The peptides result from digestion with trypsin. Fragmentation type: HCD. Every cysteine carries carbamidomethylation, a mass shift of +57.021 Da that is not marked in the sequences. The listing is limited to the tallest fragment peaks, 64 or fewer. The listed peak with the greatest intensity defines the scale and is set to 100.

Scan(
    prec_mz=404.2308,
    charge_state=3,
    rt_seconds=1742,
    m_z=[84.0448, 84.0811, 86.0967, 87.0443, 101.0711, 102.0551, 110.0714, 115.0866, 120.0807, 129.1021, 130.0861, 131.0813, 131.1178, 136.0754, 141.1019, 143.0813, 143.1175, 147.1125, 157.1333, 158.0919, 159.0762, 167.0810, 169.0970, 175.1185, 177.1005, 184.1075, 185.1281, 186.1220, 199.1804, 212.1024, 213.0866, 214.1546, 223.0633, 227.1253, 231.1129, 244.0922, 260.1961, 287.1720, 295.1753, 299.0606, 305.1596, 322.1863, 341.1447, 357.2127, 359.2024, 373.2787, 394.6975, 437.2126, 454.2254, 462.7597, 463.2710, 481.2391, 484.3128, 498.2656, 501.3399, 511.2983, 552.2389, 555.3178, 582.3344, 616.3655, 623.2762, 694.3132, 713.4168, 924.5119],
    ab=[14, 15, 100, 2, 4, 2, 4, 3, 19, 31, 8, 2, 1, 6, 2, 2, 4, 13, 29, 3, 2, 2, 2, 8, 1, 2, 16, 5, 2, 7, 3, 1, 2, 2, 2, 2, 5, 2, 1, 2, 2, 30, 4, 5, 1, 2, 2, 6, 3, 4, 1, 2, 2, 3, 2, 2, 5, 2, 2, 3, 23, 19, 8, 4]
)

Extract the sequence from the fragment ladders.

Precursor (3+) at m/z 404.2308: neutral mass 1209.671 Da.

Reading from the C-terminal end, the y series starts at water plus a proton (19.018):
y1 147.1125: +128.0947 = K
y2 260.1961: +113.0836 = L/I
y3 373.2787: +113.0826 = L/I
y4 501.3399: +128.0612 = Q
y5 616.3655: +115.0256 = D
y6 713.4168: +97.0513 = P
y8 924.5119: +211.0951 = a gap, perhaps N + P
From the final y ion to the full peptide (MH+): 286.17 = an unassigned stretch

b ladder from the N-terminus, baseline proton = 1.007:
b2 159.0762: +158.0689 = a gap, perhaps A + S, or G + T
b3 287.1720: +128.0958 = K
b5 498.2656: +211.0936 = a gap, perhaps N + P

Result: <gap 158.0689>K<gap 211.0936>PDQLLK, incomplete where a mass is shown. L = Leu or Ile.

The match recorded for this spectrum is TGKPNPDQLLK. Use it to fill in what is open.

TG weighs 158.069, for the gap of 158.0689.
PN weighs 211.096, for the gap of 211.0936.
Calculated mass 1209.672 Da; observed 1209.671 Da.

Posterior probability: 0.99
Ion assignments:
immonium L/I	86.0967
y1-H2O	129.1021
immonium K-NH3	84.0811
immonium Q-NH3	84.0448
y1	147.1125
y1-NH3	130.0861
y6	713.4168
internal-PNPDQ	552.2389
y6(2+)	357.2127
y2	260.1961
immonium Q	101.0711
y8(2+)	462.7597
y8	924.5119
internal-PDQ	341.1447
b5	498.2656
y5	616.3655
internal-PDQL	454.2254
b5-NH3	481.2391
a2	131.0813
y4	501.3399
y4-NH3	484.3128
y10(2+)	555.3178
b2	159.0762
y3	373.2787
b3	287.1720